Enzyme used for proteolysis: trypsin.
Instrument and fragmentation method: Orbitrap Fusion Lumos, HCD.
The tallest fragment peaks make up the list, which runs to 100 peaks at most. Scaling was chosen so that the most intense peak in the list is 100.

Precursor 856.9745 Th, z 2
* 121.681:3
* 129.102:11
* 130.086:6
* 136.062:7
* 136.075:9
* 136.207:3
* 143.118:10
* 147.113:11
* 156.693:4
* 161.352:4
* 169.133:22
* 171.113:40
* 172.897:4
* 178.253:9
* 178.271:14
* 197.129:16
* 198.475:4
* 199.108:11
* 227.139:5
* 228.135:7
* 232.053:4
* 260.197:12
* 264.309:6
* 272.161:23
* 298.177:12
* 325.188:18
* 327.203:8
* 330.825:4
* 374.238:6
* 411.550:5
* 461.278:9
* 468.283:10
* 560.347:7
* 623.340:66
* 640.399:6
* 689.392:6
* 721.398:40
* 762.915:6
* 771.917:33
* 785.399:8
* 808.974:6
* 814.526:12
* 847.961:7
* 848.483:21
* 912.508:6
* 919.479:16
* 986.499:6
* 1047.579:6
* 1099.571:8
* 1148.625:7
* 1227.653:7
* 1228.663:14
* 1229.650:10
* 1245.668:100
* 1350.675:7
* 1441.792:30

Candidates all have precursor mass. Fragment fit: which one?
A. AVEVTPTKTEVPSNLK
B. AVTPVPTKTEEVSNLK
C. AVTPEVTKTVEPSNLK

B

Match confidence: 99%
Fragment matches: 129.10 is y1-H2O, 130.09 is y1-NH3, 143.12 is a2, 147.11 is y1, 169.13 is int(PV-CO), 171.11 is b2, 197.13 is int(PV), 199.11 is int(TP), 228.14 is int(NL), 260.20 is y2, 272.16 is b3, 298.18 is int(VTP), 327.20 is int(PTK), 374.24 is y3, 461.28 is y4, 468.28 is b5, 560.35 is y5, 623.34 is y11 2+, 689.39 is y6, 721.40 is y13 2+, 762.92 is y14-H2O 2+, 771.92 is y14 2+, 847.96 is parent-H2O 2+, 919.48 is y8, 1047.58 is y9, 1148.63 is y10, 1227.65 is y11-H2O, 1245.67 is y11, 1441.79 is y13